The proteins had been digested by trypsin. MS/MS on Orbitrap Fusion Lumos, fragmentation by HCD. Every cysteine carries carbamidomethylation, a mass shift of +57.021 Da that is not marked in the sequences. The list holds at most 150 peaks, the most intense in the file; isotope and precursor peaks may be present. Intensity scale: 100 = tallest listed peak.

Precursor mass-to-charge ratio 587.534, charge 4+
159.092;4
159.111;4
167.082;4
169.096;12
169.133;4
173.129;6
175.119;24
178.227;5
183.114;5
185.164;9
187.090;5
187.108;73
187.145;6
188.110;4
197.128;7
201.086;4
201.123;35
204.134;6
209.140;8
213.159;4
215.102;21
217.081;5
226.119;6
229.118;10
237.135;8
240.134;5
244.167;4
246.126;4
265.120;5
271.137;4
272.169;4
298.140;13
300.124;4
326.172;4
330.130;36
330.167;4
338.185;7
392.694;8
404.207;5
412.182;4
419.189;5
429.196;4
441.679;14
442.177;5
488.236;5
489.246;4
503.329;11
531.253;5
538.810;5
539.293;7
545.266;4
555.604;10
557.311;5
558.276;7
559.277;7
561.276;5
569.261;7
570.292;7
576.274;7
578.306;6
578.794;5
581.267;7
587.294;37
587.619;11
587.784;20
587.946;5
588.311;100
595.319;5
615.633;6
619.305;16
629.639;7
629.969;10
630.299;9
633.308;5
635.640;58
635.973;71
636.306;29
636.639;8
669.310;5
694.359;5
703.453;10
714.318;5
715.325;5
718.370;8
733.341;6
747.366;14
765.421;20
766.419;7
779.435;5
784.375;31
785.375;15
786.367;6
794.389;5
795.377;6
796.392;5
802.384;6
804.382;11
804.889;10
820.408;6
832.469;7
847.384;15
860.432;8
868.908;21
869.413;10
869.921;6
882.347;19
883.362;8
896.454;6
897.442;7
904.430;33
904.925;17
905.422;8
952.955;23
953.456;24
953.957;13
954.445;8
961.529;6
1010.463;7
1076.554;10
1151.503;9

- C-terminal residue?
  Arginine, R.

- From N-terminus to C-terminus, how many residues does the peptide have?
  A total of 20 residues.

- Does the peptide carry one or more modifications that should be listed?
  No.

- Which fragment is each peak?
  187.108 a_2, 635.973 y_16(3+) M+1, 635.640 y_16(3+), 330.130 b_3, 904.430 y_15(2+), 636.306 y_16(3+) M+2, 175.119 y_1, 953.456 y_16(2+) M+1, 952.955 y_16(2+), 868.908 y_14(2+), 215.102 b_2, 904.925 y_15(2+) M+1, 747.366 y_12(2+), 953.957 y_16(2+) M+2, 298.140 internal PAE, 503.329 y_4, 804.382 y_13(2+), 869.413 y_14(2+) M+1, 1076.554 y_9, 703.453 y_6, 804.889 y_13(2+) M+1, 636.639 y_16(3+) M+3, 905.422 y_15(2+) M+2, 795.377 y_13-H2O(2+), 869.921 y_14(2+) M+2, 961.529 y_8, 326.172 internal DLP, 330.167 internal ESL, 412.182 internal PAEN, 188.110 a_2 M+1

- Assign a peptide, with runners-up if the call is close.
  DVDLPAENCEKDEESLSLKR
Confidence: secure